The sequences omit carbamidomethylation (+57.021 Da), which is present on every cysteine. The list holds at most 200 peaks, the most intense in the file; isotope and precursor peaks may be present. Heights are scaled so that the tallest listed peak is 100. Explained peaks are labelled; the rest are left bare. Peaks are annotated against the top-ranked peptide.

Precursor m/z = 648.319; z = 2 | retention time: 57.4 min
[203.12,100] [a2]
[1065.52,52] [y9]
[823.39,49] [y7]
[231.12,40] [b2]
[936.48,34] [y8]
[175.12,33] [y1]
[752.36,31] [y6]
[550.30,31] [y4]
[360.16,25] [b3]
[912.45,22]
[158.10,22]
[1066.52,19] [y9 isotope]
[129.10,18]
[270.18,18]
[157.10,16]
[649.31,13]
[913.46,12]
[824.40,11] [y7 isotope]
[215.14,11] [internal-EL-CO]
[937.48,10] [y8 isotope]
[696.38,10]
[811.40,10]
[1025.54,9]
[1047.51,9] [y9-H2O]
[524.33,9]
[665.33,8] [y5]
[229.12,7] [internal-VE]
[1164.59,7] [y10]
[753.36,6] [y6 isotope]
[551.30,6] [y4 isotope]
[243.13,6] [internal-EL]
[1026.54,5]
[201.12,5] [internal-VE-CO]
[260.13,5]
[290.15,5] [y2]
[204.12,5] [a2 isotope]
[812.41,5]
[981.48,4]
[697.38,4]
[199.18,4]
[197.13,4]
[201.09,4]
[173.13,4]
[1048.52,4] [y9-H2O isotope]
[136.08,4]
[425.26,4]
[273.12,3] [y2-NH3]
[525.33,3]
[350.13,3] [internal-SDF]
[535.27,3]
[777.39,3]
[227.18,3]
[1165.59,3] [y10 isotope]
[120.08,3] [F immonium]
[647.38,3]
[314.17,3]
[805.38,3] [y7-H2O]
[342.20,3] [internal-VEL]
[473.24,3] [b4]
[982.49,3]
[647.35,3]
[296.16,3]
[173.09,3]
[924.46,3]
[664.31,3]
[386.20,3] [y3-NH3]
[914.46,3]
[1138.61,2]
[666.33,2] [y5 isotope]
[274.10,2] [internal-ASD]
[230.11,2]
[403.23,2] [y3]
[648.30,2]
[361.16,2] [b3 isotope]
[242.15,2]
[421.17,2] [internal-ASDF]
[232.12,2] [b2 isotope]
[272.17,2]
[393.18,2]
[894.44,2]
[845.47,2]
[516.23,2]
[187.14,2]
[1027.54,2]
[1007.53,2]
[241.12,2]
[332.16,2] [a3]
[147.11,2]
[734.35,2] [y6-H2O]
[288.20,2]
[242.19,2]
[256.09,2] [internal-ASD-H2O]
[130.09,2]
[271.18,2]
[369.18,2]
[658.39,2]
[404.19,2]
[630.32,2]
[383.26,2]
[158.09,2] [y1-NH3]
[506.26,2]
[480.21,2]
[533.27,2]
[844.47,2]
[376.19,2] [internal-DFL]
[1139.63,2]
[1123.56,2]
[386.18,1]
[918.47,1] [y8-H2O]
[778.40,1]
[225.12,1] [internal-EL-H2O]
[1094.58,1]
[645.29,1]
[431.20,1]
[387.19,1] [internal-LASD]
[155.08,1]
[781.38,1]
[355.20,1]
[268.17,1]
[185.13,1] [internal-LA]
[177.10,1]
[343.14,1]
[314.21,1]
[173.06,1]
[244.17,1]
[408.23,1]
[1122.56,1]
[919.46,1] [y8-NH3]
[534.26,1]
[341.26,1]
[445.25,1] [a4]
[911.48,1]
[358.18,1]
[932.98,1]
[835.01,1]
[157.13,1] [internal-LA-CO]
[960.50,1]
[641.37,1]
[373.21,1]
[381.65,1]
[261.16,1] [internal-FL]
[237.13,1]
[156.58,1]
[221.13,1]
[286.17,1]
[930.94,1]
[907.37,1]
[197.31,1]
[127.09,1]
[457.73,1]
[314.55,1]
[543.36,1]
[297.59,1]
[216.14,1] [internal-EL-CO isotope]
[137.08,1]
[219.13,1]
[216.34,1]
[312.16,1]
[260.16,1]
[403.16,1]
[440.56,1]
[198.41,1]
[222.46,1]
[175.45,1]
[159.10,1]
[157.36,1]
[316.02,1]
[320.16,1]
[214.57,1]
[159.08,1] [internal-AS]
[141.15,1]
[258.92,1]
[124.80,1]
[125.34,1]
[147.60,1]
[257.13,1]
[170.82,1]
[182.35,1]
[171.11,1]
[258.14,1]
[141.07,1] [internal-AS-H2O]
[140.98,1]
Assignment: MVELASDFLDR - 99%
Modifications: none; Chemical formula: C56H90N14O19S; Backbone bonds with an ion: 10 of 10
Looks chimeric with: AELGFLESCLR (2+, m/z 647.83): 201.09 -> b2, 288.20 -> y2, 314.17 -> b3, 535.27 -> y4, 664.31 -> y5, 777.39 -> y6, 924.46 -> y7, 981.48 -> y8

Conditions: Derived from Homo sapiens. Conditions of this sample: clinical group: histologically normal; time: adult; material: monocytes; extract: basic reversed-phase peptide fractionation; method: basic reversed-phase fractionation, LTQ Orbitrap Elite; fraction: 15. Acquired with HCD fragmentation.